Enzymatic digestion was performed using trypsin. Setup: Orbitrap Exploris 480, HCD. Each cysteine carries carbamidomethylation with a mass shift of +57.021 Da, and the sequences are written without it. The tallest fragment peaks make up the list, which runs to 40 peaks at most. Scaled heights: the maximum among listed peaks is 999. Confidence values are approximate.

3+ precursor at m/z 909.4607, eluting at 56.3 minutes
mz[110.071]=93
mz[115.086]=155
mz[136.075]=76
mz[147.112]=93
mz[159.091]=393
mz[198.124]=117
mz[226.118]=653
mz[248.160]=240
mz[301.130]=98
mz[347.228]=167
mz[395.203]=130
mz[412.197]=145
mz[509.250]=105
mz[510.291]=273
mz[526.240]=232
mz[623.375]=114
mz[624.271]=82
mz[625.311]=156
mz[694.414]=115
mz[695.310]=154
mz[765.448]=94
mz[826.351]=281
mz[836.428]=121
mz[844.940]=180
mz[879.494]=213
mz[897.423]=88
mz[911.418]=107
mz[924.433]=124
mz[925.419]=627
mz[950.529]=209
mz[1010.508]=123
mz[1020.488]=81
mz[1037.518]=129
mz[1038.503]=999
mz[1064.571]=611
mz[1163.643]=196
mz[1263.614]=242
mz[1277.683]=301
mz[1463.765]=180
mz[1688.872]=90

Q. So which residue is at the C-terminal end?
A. The residue is lysine (K).

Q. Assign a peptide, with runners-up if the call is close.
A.
  GSIHNN[+0.9840]AMVLPQWNVNANAALYVTK (0.90)
  GSIHN[+0.9840]NAMVLPQWNVNANAALYVTK (0.05)
Positional isomers that this scan does not fully resolve.

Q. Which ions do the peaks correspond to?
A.
| m/z | ion |
|---|---|
| 147.112 | y1 |
| 248.160 | y2 |
| 347.228 | y3 |
| 510.291 | y4 |
| 623.375 | y5 |
| 694.414 | y6 |
| 765.448 | y7 |
| 879.494 | y8 |
| 950.529 | y9 |
| 1064.571 | y10 |
| 1163.643 | y11 |
| 1277.683 | y12 |
| 1463.765 | y13 |
| 1688.872 | y15 |
| 844.940 | y15++ |
| 395.203 | b4 |
| 509.250 | b5 |
| 624.271 | b6 |
| 695.310 | b7 |
| 826.351 | b8 |
| 925.419 | b9 |
| 1038.503 | b10 |
| 1263.614 | b12 |
| 836.428 | y15-NH3++ |
| 1020.488 | b10-H2O |
| 897.423 | a9 |
| 1010.508 | a10 |
| 198.124 | int PQ-CO |
| 226.118 | int PQ |
| 301.130 | int WN |
| 412.197 | int PQW |
| 526.240 | int PQWN |
| 625.311 | int PQWNV |
| 110.071 | immonium H |
| 136.075 | immonium Y |
| 159.091 | immonium W |

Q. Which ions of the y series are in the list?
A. y1, y2, y3, y4, y5, y6, y7, y8, y9, y10, y11, y12, y13 and y15.

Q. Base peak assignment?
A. What appears at m/z 1038.503 is b10, namely the first 10 residues (GSIHNNAMVL), charge 1+.

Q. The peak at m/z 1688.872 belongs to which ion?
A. mz=1688.872; ion=y15; description=the last 15 residues (PQWNVNANAALYVTK), charge 1+